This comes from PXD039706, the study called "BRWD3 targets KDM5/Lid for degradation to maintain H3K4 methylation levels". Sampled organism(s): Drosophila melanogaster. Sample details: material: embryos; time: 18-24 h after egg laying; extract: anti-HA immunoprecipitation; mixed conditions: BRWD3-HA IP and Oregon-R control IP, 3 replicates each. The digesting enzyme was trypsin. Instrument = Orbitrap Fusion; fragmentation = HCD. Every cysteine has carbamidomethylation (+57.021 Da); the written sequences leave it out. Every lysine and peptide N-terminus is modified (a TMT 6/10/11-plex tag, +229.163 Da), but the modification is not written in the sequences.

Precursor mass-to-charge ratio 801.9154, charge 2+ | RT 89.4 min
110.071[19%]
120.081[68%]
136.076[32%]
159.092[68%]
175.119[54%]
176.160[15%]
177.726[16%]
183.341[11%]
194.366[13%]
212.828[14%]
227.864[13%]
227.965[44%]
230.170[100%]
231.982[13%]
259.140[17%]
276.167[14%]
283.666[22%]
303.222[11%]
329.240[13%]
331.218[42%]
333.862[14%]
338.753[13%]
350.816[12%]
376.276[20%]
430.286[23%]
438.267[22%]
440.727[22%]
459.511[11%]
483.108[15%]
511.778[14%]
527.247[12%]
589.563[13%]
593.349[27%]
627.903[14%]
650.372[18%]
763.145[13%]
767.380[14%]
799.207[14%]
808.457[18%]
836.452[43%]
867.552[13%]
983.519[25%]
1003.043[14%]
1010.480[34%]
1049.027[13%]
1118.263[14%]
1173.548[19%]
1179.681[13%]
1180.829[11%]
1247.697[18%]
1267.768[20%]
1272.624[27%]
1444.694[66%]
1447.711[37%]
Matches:
  TVYGWFWSATR (prob. 99%)
Modified residues: only the fixed ones
Mass error: -1.9 ppm
Intensity explained: 51%
Bonds covered: 8 of 10
Order not shown by the fragments: W7-A9
Assigned peaks:
- y1, 175.119
- y2, 276.167
- y6, 767.380
- y8, 1010.480
- y9, 1173.548
- y10, 1272.624
- b1, 331.218
- b2, 430.286
- b3, 593.349
- b4, 650.372
- b5, 836.452
- b6, 983.519
- y2-NH3, 259.140
- a1, 303.222
- a5, 808.457
- imm. F, 120.081
- imm. Y, 136.076
- imm. W, 159.092
- whole tag, 230.170